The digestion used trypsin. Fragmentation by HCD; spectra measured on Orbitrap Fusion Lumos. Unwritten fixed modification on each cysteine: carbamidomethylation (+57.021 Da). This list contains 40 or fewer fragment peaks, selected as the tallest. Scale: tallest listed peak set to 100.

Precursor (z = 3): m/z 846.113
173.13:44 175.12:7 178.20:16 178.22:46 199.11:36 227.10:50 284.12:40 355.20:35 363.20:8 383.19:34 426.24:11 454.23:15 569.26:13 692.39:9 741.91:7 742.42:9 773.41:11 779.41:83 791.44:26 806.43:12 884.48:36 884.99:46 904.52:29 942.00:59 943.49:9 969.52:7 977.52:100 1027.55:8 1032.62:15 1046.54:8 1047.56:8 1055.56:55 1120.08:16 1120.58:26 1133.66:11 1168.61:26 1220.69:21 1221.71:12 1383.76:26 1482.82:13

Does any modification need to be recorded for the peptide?
Yes - deamidation on N8.

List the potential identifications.
#1 SLPEGVAN(deam)GVEVYSTKINSKVTSR | 98%

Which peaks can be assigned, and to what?
977.52	y18++
779.41	y22+++
942.00	y17++
1055.56	y20++
227.10	PE internal
884.99	y16++ iso1
173.13	a2+
284.12	PEG internal
199.11	PE-CO internal
884.48	y16++
383.19	PEGV internal
904.52	y8+
1120.58	y21++ iso1
1168.61	y22++
791.44	y7+
1383.76	y12+
1220.69	y11+
1120.08	y21++
454.23	PEGVA internal
1032.62	y9+
1482.82	y13+
569.26	PEGVAN(deam) internal
806.43	y14++
1133.66	y10+
692.39	y12++
1046.54	y20-H2O++
363.20	y3+
175.12	y1+
741.91	y13++